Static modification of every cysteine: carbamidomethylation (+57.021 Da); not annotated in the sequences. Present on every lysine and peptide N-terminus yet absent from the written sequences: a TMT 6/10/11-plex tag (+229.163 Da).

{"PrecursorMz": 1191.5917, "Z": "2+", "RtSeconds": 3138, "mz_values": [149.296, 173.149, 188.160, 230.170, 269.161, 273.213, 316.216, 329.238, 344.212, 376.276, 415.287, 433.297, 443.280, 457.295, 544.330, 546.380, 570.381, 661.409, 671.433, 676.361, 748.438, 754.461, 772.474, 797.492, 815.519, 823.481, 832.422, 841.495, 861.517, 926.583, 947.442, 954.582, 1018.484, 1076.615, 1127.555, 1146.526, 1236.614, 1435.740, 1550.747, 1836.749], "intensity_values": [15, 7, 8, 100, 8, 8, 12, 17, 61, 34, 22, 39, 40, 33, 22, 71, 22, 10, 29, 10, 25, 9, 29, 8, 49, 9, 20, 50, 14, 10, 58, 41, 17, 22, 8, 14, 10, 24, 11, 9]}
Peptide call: NVTCQDAQCGGTLSDLGK 99%
Modifications: only the fixed ones
Explained intensity: 61%
Cleavages seen: 14 of 17
Observed mass: 2381.169 Da
Order taken from the database: C4-Q5, G10-T12
Fragment assignments: cleaved tag (230.170); a1 (316.216); b1 (344.212); y1 (376.276); a2 (415.287); y2 (433.297); b2 (443.280); b3 (544.330); y3 (546.380); y4 (661.409); y5 (748.438); b5 (832.422); y6 (861.517); b6 (947.442); b7 (1018.484); y9 (1076.615); b8 (1146.526); y12 (1435.740); y13 (1550.747)

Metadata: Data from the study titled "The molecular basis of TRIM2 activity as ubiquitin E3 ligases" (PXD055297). Species listed for the study: Homo sapiens and Mus musculus. Conditions of this sample: method: TMT isobaric labelling, high pH reversed-phase fractionation, nanoLC-MS/MS DDA; fraction: fraction 10. Proteolytic enzyme: trypsin. Fragmentation | HCD.